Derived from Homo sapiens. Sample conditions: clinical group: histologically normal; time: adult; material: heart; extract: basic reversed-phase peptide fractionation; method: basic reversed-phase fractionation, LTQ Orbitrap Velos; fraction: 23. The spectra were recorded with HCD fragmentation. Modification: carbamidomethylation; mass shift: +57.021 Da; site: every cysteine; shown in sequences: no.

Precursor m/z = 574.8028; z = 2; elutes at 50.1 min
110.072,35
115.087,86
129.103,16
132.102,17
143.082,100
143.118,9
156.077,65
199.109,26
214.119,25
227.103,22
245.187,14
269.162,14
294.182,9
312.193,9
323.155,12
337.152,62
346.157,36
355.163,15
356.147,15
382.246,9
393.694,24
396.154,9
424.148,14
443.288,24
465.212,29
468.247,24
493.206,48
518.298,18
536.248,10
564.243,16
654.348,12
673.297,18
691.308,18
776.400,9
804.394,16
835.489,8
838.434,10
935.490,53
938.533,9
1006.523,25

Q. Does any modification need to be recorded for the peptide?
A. Yes, carbamylation on the N-terminus.

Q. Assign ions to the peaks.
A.
y1: 132.10
y2: 245.19
y4: 443.29
y7: 838.43
y8: 935.49
y8^2: 468.25
y9: 1006.52
b1: 143.08
b2: 214.12
a1: 115.09
int(PT): 199.11
int(PE): 227.10
int(PTL-H2O): 294.18
int(PTL): 312.19
int(PEE): 356.15
int(EEH): 396.15
int(EHPT): 465.21
int(PEEH): 493.21
int(PEEHPT): 691.31
imm(H): 110.07

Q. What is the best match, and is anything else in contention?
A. (carb)-VAPEEHPTLL (0.99)

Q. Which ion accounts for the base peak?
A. The peak at m/z 143.082 is b1: the first residue (V), charge 1+.

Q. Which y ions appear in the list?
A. y1, y2, y4, y7, y8 and y9.

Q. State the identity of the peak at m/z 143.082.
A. That's b1 at m/z 143.082, in other words the first residue (V), charge 1+.